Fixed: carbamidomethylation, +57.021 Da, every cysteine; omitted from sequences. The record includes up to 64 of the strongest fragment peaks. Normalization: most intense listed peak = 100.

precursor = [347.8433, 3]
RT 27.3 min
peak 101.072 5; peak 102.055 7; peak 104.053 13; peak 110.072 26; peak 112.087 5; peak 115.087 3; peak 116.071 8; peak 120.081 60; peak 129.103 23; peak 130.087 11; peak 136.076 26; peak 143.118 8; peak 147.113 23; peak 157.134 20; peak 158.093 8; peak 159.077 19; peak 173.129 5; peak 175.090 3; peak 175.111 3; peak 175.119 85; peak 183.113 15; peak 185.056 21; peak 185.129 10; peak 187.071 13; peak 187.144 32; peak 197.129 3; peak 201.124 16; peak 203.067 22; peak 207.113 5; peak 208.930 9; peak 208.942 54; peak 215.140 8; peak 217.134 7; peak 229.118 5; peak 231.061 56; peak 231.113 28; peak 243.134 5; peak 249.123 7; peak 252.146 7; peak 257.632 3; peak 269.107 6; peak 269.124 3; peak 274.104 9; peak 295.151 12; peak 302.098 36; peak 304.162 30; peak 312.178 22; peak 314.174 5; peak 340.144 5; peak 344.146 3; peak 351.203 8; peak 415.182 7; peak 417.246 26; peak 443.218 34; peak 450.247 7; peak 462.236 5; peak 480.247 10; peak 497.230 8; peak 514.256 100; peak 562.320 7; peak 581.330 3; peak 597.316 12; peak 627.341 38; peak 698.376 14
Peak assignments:
175.119 → y1 +R
312.178 → y2 +H
443.218 → y3 +M
514.256 → y4 +A
257.632 → y4^2
627.341 → y5 +L
314.174 → y5^2
698.376 → y6 +A
229.118 → b2 +LD
344.146 → b3 +D
415.182 → b4 +A
158.093 → y1-NH3
295.151 → y2-NH3
497.230 → y4-NH3
201.124 → a2
302.098 → internal-DDA
340.144 → internal-AMH
104.053 → immonium M
110.072 → immonium H
112.087 → immonium R-NH3
Best candidate: LDDALAMHR [very high]
Theoretical neutral mass: 1040.5073 Da | Share of listed intensity explained: 40% | Bond coverage: 7 of 8 | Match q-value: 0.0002 | Precursor neutral mass: 1040.508 Da

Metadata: Sample origin: Macrostomum lignano. The sample: strain: DV1; material: tail tissue; extract: deglycosylated. Protease: trypsin. The measurements used Q Exactive as the mass spectrometer and HCD for fragmentation.